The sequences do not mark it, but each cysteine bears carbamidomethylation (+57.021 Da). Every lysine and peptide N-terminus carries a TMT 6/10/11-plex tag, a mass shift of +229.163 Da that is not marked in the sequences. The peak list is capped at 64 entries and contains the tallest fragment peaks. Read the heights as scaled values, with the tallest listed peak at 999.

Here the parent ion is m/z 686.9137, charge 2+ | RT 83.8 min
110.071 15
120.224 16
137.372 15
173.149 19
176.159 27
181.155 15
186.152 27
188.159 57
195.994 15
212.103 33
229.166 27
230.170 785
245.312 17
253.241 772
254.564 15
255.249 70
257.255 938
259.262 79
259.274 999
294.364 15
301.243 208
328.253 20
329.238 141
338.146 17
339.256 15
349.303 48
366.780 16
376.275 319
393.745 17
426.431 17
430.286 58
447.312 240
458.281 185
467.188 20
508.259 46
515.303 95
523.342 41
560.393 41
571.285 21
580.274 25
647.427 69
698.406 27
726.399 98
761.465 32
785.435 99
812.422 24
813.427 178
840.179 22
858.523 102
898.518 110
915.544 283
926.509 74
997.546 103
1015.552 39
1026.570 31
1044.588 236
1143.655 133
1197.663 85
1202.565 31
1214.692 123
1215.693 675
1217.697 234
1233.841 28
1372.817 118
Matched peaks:
ion	m/z
y1	376.275
y2	447.312
y3	560.393
y4	647.427
y5	761.465
y6	858.523
y7	915.544
y8	1044.588
b1	329.238
b2	458.281
b3	515.303
b5	726.399
b6	813.427
b7	926.509
b8	997.546
y7-NH3	898.518
y8-H2O	1026.570
a1	301.243
a2	430.286
a5	698.406
a6	785.435
p	1372.817
tag ion	230.170
Potential peptides:
1) VEGPNSIAK	99%
Molecular formula: C55[13C]8H107N13[15N]2O18 | Calculated mass: 1371.8128 Da | Precursor mass error: +0.1 ppm | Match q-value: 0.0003 | Protein's organism: Mytilus galloprovincialis | Measured neutral mass: 1371.813 Da | Order taken from the database: none

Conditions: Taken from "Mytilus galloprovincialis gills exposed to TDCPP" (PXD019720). Species of origin: Mytilus galloprovincialis. Sample conditions: run type: fraction series; material: gills; mixed conditions: control, solvent control (acetone) and TDCPP 10 µg/L at 7 and 28 days; extract: high pH reversed-phase peptide fraction; fraction: fraction 4. Protease used: trypsin. Note that the instrument was LTQ Orbitrap Elite.